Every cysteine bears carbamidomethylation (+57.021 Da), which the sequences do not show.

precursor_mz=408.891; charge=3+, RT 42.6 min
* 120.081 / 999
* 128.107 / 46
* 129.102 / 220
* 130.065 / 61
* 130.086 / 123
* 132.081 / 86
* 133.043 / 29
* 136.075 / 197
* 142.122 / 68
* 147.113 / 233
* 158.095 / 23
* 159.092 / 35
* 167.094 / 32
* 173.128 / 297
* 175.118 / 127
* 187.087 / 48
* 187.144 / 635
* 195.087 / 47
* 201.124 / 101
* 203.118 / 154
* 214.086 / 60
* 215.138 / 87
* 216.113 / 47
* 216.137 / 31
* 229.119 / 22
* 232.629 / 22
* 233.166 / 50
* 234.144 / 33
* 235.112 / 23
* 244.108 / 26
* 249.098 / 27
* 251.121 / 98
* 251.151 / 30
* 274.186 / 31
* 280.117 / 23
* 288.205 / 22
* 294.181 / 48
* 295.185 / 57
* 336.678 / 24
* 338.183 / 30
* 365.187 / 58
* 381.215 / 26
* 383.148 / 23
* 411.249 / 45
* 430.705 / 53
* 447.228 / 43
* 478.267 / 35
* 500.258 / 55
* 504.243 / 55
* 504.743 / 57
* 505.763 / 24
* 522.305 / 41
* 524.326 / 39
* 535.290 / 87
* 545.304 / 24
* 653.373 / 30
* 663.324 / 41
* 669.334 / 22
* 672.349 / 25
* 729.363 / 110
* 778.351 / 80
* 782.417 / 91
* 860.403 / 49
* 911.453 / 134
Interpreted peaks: 175.118 = y1 +R, 274.186 = y2 +V, 411.249 = y3 +H, 524.326 = y4 +I, 653.373 = y5 +E, 782.417 = y6 +E, 911.453 = y7 +E, 505.763 = y8²⁺ +V, 215.138 = b2 +IT, 158.095 = y1-NH3, 447.228 = y7-H2O²⁺, 187.144 = a2
Candidate: ITVEEEIHVR
Chance of being right: 99%
Modifications: none | Explained intensity: 23% | Cleavages seen: 8 of 9 | Protein's organism: Dicentrarchus labrax | Measured neutral mass: 1223.651 Da
Looks chimeric with: TIFMGHGPSFK, 3+, precursor 407.87. Ions: 147.113 = y1, 294.181 = y2, 478.267 = y4, 535.290 = y5, 672.349 = y6, 729.363 = y7, 860.403 = y8

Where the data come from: Sampled organism(s): Dicentrarchus labrax. Sample conditions: material: blood serum. The protease here was trypsin. Instrument = Orbitrap Exploris 480.